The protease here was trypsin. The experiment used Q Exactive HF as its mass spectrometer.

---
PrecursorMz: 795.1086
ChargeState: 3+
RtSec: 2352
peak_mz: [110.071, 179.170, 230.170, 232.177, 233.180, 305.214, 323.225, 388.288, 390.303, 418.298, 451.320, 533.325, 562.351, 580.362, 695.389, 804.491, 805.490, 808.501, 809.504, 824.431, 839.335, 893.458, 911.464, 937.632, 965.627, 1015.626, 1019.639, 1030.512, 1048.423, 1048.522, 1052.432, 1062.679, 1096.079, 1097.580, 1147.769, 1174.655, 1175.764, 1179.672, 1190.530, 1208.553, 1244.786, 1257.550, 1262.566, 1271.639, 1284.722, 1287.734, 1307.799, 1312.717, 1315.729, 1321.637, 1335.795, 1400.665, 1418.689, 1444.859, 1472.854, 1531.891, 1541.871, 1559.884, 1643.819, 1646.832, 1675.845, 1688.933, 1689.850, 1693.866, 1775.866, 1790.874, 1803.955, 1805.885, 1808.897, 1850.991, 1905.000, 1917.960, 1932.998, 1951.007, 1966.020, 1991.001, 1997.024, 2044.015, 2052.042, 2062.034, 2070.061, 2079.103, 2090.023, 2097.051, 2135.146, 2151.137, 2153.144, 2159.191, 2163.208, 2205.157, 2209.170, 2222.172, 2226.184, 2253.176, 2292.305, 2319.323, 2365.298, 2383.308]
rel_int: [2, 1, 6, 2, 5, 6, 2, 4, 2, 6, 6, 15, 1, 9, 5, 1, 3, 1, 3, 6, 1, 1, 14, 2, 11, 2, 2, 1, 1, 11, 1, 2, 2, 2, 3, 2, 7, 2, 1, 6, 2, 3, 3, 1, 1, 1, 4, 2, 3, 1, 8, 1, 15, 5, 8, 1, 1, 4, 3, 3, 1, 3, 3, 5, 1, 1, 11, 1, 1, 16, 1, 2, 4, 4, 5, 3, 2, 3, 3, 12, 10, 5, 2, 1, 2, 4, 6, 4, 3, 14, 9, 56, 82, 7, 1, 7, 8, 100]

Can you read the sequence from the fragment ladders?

The precursor at m/z 795.1086, charge 3+, has a neutral mass of 2382.304 Da.

y ladder as read from the C-terminus, with water plus a proton (19.018) as the base:
y1 451.320: +432.302 = K(+304.21)
y2 580.362: +129.042 = E
y3 695.389: +115.027 = D
y4 824.431: +129.042 = E
y5 911.464: +87.033 = S
y6 1048.522: +137.058 = H
y7 1208.553: +160.031 = C(+57.02)
y8 1321.637: +113.084 = L/I
y9 1418.689: +97.052 = P
y10 1850.991: +432.302 = K(+304.21)
y11 1966.020: +115.029 = D
Step from the last y ion to MH+: 417.29 = L/I with the terminal +304.21

b ladder, read from the N-terminal end, beginning with a proton (1.007):
b1 418.298: +417.291 = L/I with the terminal +304.21
b2 533.325: +115.027 = D
b3 965.627: +432.302 = K(+304.21)
b4 1062.679: +97.052 = P
b5 1175.764: +113.085 = L/I
b6 1335.795: +160.031 = C(+57.02)
b7 1472.854: +137.059 = H
b8 1559.884: +87.030 = S
b9 1688.933: +129.049 = E
b10 1803.955: +115.022 = D
b11 1932.998: +129.043 = E
(MH+ - H2O) less the final b ion: 432.30 = K(+304.21)

Peptide matched to the spectrum: [TMTpro]-IDK[TMTpro]PLC[Carbamidomethyl]HSEDEK[TMTpro], computed mass 2382.303 Da. Caveat: nothing in these steps tells L from I.

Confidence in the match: 0.99
Annotated peaks:
2383.308,precursor
1850.991,y10
533.325,b2
1418.689,y9
911.464,y5
1048.522,y6
1803.955,b10
965.627,b3
580.362,y2
1335.795,b6
1472.854,b7
1175.764,b5
305.214,cleaved tag
1208.553,y7
451.320,y1
418.298,b1
824.431,y4
695.389,y3
1444.859,a7
1966.020,y11
1932.998,b11
1307.799,a6
1559.884,b8
1147.769,a5
1688.933,b9
390.303,a1
937.632,a3
110.071,imm(H)
1062.679,b4
1531.891,a8
1321.637,y8
1541.871,b8-H2O
1030.512,y6-H2O
893.458,y5-H2O
562.351,y2-H2O
1905.000,a11